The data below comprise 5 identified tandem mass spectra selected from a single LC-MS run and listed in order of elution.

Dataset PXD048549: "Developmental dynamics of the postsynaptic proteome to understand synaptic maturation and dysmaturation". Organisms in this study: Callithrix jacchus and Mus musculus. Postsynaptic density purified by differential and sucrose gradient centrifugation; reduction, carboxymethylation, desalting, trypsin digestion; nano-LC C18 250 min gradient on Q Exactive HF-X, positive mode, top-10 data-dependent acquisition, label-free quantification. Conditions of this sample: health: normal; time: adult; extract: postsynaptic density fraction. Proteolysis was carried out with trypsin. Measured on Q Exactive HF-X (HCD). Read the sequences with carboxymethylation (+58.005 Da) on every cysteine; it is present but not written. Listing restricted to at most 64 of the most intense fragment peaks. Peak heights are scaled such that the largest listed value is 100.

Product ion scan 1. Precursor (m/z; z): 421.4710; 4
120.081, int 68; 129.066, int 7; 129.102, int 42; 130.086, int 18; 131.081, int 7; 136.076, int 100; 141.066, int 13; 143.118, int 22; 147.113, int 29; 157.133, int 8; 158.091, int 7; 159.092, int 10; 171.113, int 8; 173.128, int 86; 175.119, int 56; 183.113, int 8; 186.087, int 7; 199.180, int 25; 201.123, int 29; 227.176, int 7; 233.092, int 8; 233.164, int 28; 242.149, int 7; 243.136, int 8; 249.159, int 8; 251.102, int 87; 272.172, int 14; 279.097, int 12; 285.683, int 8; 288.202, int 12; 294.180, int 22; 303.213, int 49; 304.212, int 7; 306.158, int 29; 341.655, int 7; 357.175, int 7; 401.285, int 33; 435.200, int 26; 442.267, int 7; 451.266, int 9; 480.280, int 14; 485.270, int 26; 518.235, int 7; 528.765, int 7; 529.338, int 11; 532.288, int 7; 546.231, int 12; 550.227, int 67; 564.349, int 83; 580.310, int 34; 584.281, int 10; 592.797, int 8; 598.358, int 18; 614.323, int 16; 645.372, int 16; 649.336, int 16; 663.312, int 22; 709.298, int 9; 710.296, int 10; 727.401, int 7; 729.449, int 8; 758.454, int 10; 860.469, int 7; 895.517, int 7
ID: GGASIIQCHILNDKR 0.90
Calculated monoisotopic mass: 1681.8570 Da
Labelled peaks:
120.081, int 68 n/a; 129.066, int 7 n/a; 129.102, int 42 n/a; 130.086, int 18 n/a; 131.081, int 7 n/a; 136.076, int 100 n/a; 141.066, int 13 n/a; 143.118, int 22 n/a; 147.113, int 29 n/a; 157.133, int 8 n/a; 158.091, int 7 a3; 159.092, int 10 n/a; 171.113, int 8 n/a; 173.128, int 86 n/a; 175.119, int 56 y1; 183.113, int 8 n/a; 186.087, int 7 b3; 199.180, int 25 n/a; 201.123, int 29 n/a; 227.176, int 7 n/a; 233.092, int 8 n/a; 233.164, int 28 n/a; 242.149, int 7 n/a; 243.136, int 8 n/a; 249.159, int 8 n/a; 251.102, int 87 n/a; 272.172, int 14 n/a; 279.097, int 12 n/a; 285.683, int 8 n/a; 288.202, int 12 n/a; 294.180, int 22 n/a; 303.213, int 49 y2; 304.212, int 7 n/a; 306.158, int 29 n/a; 341.655, int 7 n/a; 357.175, int 7 n/a; 401.285, int 33 n/a; 435.200, int 26 n/a; 442.267, int 7 n/a; 451.266, int 9 n/a; 480.280, int 14 n/a; 485.270, int 26 n/a; 518.235, int 7 n/a; 528.765, int 7 y8²⁺; 529.338, int 11 n/a; 532.288, int 7 y4; 546.231, int 12 n/a; 550.227, int 67 n/a; 564.349, int 83 n/a; 580.310, int 34 n/a; 584.281, int 10 y9-NH3²⁺; 592.797, int 8 y9²⁺; 598.358, int 18 n/a; 614.323, int 16 n/a; 645.372, int 16 y5; 649.336, int 16 y10²⁺; 663.312, int 22 n/a; 709.298, int 9 n/a; 710.296, int 10 n/a; 727.401, int 7 n/a; 729.449, int 8 n/a; 758.454, int 10 y6; 860.469, int 7 n/a; 895.517, int 7 y7

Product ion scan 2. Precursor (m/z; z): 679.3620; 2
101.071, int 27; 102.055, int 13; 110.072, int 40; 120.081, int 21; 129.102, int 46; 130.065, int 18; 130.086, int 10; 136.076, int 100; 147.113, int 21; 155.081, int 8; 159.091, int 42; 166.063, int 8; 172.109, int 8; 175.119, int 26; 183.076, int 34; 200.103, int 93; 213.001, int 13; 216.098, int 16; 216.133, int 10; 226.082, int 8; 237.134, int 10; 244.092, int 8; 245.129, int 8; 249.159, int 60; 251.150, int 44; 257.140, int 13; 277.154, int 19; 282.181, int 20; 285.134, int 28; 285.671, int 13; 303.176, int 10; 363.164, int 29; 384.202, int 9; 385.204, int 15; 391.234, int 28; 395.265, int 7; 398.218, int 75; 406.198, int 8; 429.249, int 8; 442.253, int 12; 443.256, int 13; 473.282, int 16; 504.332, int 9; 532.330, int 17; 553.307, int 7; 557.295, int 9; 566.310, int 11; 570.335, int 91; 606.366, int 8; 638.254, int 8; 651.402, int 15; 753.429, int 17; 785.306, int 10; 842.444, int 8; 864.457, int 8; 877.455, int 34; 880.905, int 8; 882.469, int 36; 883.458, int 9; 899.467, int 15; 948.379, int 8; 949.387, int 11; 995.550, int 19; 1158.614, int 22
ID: AQYIEFSKPFK 0.99
Calculated monoisotopic mass: 1356.7078 Da
Labelled peaks:
101.071, int 27 Q immonium; 102.055, int 13 E immonium; 110.072, int 40 n/a; 120.081, int 21 F immonium; 129.102, int 46 y1-H2O; 130.065, int 18 n/a; 130.086, int 10 y1-NH3; 136.076, int 100 Y immonium; 147.113, int 21 y1; 155.081, int 8 n/a; 159.091, int 42 n/a; 166.063, int 8 n/a; 172.109, int 8 a2; 175.119, int 26 n/a; 183.076, int 34 b2-NH3; 200.103, int 93 b2; 213.001, int 13 n/a; 216.098, int 16 n/a; 216.133, int 10 n/a; 226.082, int 8 n/a; 237.134, int 10 n/a; 244.092, int 8 n/a; 245.129, int 8 n/a; 249.159, int 60 n/a; 251.150, int 44 n/a; 257.140, int 13 n/a; 277.154, int 19 y2-NH3; 282.181, int 20 n/a; 285.134, int 28 n/a; 285.671, int 13 n/a; 303.176, int 10 n/a; 363.164, int 29 b3; 384.202, int 9 n/a; 385.204, int 15 n/a; 391.234, int 28 y3; 395.265, int 7 n/a; 398.218, int 75 n/a; 406.198, int 8 int(YIE); 429.249, int 8 n/a; 442.253, int 12 n/a; 443.256, int 13 n/a; 473.282, int 16 n/a; 504.332, int 9 n/a; 532.330, int 17 n/a; 553.307, int 7 n/a; 557.295, int 9 n/a; 566.310, int 11 n/a; 570.335, int 91 n/a; 606.366, int 8 y5; 638.254, int 8 n/a; 651.402, int 15 n/a; 753.429, int 17 y6; 785.306, int 10 n/a; 842.444, int 8 n/a; 864.457, int 8 y7-H2O; 877.455, int 34 n/a; 880.905, int 8 n/a; 882.469, int 36 y7; 883.458, int 9 n/a; 899.467, int 15 n/a; 948.379, int 8 n/a; 949.387, int 11 n/a; 995.550, int 19 y8; 1158.614, int 22 y9
Probably mixed in: NEEQHFYWGGSQPGIQR, charge 3, m/z 678.31; its peaks: y1 175.119, b2 244.092, y2 303.176, y4 473.282, y5 570.335, b5 638.254, y8 842.444, y9 899.467, b7 948.379

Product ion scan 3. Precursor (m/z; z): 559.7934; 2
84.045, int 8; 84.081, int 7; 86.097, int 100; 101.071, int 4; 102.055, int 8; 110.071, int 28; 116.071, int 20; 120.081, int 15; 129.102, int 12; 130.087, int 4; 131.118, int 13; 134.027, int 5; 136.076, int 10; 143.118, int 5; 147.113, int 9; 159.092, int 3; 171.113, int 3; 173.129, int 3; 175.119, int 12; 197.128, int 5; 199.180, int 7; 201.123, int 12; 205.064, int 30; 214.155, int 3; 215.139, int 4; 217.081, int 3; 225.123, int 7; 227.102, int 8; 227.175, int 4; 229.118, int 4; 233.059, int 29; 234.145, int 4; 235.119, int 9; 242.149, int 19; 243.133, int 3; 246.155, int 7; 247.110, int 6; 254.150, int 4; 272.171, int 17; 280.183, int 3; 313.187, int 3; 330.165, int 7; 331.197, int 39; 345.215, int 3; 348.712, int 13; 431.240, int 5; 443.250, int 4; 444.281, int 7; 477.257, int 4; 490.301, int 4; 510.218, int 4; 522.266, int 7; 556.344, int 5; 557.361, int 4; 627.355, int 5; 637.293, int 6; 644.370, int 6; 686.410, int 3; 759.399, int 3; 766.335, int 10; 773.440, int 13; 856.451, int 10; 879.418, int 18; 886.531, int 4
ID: ACISEILPSK 0.99
Calculated monoisotopic mass: 1117.5689 Da
Labelled peaks:
84.045, int 8 E-H2O immonium; 84.081, int 7 K-NH3 immonium; 86.097, int 100 L/I immonium; 101.071, int 4 n/a; 102.055, int 8 E immonium; 110.071, int 28 n/a; 116.071, int 20 n/a; 120.081, int 15 n/a; 129.102, int 12 y1-H2O; 130.087, int 4 y1-NH3; 131.118, int 13 n/a; 134.027, int 5 n/a; 136.076, int 10 n/a; 143.118, int 5 n/a; 147.113, int 9 y1; 159.092, int 3 n/a; 171.113, int 3 n/a; 173.129, int 3 n/a; 175.119, int 12 n/a; 197.128, int 5 n/a; 199.180, int 7 n/a; 201.123, int 12 n/a; 205.064, int 30 a2; 214.155, int 3 n/a; 215.139, int 4 n/a; 217.081, int 3 n/a; 225.123, int 7 n/a; 227.102, int 8 n/a; 227.175, int 4 n/a; 229.118, int 4 n/a; 233.059, int 29 b2; 234.145, int 4 y2; 235.119, int 9 n/a; 242.149, int 19 n/a; 243.133, int 3 n/a; 246.155, int 7 n/a; 247.110, int 6 n/a; 254.150, int 4 n/a; 272.171, int 17 n/a; 280.183, int 3 n/a; 313.187, int 3 y3-H2O; 330.165, int 7 int(ISE); 331.197, int 39 y3; 345.215, int 3 n/a; 348.712, int 13 n/a; 431.240, int 5 n/a; 443.250, int 4 int(ISEI); 444.281, int 7 y4; 477.257, int 4 n/a; 490.301, int 4 n/a; 510.218, int 4 n/a; 522.266, int 7 n/a; 556.344, int 5 n/a; 557.361, int 4 y5; 627.355, int 5 n/a; 637.293, int 6 n/a; 644.370, int 6 n/a; 686.410, int 3 y6; 759.399, int 3 n/a; 766.335, int 10 n/a; 773.440, int 13 y7; 856.451, int 10 n/a; 879.418, int 18 n/a; 886.531, int 4 y8

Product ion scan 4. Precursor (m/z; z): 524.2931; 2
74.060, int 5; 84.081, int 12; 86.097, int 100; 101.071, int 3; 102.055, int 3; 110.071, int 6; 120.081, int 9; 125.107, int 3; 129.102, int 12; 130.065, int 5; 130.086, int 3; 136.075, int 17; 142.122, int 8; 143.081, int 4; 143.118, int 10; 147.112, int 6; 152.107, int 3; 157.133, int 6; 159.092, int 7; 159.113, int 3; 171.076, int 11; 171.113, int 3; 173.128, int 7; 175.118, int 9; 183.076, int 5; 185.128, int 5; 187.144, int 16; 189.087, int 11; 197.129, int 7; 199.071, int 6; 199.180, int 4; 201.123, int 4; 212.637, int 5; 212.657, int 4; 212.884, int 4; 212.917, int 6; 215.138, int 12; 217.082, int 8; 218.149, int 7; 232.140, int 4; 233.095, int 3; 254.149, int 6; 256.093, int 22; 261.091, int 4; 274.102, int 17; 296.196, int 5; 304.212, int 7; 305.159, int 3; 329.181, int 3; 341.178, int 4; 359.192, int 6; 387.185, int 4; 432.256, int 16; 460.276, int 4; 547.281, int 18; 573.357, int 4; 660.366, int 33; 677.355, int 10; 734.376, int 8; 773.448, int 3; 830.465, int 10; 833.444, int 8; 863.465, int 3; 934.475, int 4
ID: LTVCILEAK 0.99
Calculated monoisotopic mass: 1046.5682 Da
Labelled peaks:
74.060, int 5 T immonium; 84.081, int 12 K-NH3 immonium; 86.097, int 100 L/I immonium; 101.071, int 3 n/a; 102.055, int 3 E immonium; 110.071, int 6 n/a; 120.081, int 9 n/a; 125.107, int 3 n/a; 129.102, int 12 y1-H2O; 130.065, int 5 n/a; 130.086, int 3 y1-NH3; 136.075, int 17 n/a; 142.122, int 8 n/a; 143.081, int 4 n/a; 143.118, int 10 n/a; 147.112, int 6 y1; 152.107, int 3 n/a; 157.133, int 6 n/a; 159.092, int 7 n/a; 159.113, int 3 n/a; 171.076, int 11 n/a; 171.113, int 3 n/a; 173.128, int 7 n/a; 175.118, int 9 n/a; 183.076, int 5 n/a; 185.128, int 5 n/a; 187.144, int 16 a2; 189.087, int 11 n/a; 197.129, int 7 b2-H2O; 199.071, int 6 n/a; 199.180, int 4 n/a; 201.123, int 4 y2-NH3; 212.637, int 5 n/a; 212.657, int 4 n/a; 212.884, int 4 n/a; 212.917, int 6 n/a; 215.138, int 12 b2; 217.082, int 8 n/a; 218.149, int 7 y2; 232.140, int 4 n/a; 233.095, int 3 n/a; 254.149, int 6 n/a; 256.093, int 22 n/a; 261.091, int 4 n/a; 274.102, int 17 n/a; 296.196, int 5 b3-H2O; 304.212, int 7 n/a; 305.159, int 3 n/a; 329.181, int 3 y3-H2O; 341.178, int 4 n/a; 359.192, int 6 n/a; 387.185, int 4 n/a; 432.256, int 16 n/a; 460.276, int 4 y4; 547.281, int 18 n/a; 573.357, int 4 y5; 660.366, int 33 n/a; 677.355, int 10 n/a; 734.376, int 8 y6; 773.448, int 3 n/a; 830.465, int 10 n/a; 833.444, int 8 y7; 863.465, int 3 n/a; 934.475, int 4 y8

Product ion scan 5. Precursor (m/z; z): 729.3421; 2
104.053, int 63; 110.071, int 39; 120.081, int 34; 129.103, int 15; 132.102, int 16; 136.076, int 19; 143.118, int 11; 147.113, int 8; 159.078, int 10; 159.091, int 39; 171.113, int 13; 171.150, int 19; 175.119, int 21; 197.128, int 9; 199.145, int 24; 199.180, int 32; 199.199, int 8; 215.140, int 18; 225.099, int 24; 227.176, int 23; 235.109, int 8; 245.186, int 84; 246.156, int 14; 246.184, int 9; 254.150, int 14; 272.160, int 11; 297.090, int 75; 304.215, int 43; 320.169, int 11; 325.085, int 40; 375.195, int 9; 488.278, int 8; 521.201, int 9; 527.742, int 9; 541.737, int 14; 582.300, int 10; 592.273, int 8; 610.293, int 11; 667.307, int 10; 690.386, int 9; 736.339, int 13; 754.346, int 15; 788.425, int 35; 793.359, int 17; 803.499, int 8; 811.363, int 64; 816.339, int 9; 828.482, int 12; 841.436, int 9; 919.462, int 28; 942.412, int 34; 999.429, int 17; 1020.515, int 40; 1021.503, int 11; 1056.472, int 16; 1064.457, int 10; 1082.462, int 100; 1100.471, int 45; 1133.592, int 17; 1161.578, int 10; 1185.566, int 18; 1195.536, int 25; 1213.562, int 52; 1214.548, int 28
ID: CYLTMTQALEAR 0.99
Calculated monoisotopic mass: 1456.6690 Da
Labelled peaks:
104.053, int 63 M immonium; 110.071, int 39 n/a; 120.081, int 34 n/a; 129.103, int 15 n/a; 132.102, int 16 n/a; 136.076, int 19 Y immonium; 143.118, int 11 n/a; 147.113, int 8 n/a; 159.078, int 10 n/a; 159.091, int 39 n/a; 171.113, int 13 n/a; 171.150, int 19 n/a; 175.119, int 21 y1; 197.128, int 9 n/a; 199.145, int 24 n/a; 199.180, int 32 n/a; 199.199, int 8 n/a; 215.140, int 18 n/a; 225.099, int 24 n/a; 227.176, int 23 n/a; 235.109, int 8 n/a; 245.186, int 84 n/a; 246.156, int 14 y2; 246.184, int 9 n/a; 254.150, int 14 n/a; 272.160, int 11 n/a; 297.090, int 75 a2; 304.215, int 43 n/a; 320.169, int 11 n/a; 325.085, int 40 b2; 375.195, int 9 y3; 488.278, int 8 y4; 521.201, int 9 b4-H2O; 527.742, int 9 n/a; 541.737, int 14 n/a; 582.300, int 10 n/a; 592.273, int 8 n/a; 610.293, int 11 n/a; 667.307, int 10 n/a; 690.386, int 9 n/a; 736.339, int 13 n/a; 754.346, int 15 n/a; 788.425, int 35 y7; 793.359, int 17 n/a; 803.499, int 8 n/a; 811.363, int 64 n/a; 816.339, int 9 n/a; 828.482, int 12 n/a; 841.436, int 9 n/a; 919.462, int 28 y8; 942.412, int 34 n/a; 999.429, int 17 n/a; 1020.515, int 40 y9; 1021.503, int 11 n/a; 1056.472, int 16 n/a; 1064.457, int 10 n/a; 1082.462, int 100 n/a; 1100.471, int 45 n/a; 1133.592, int 17 y10; 1161.578, int 10 n/a; 1185.566, int 18 n/a; 1195.536, int 25 n/a; 1213.562, int 52 n/a; 1214.548, int 28 n/a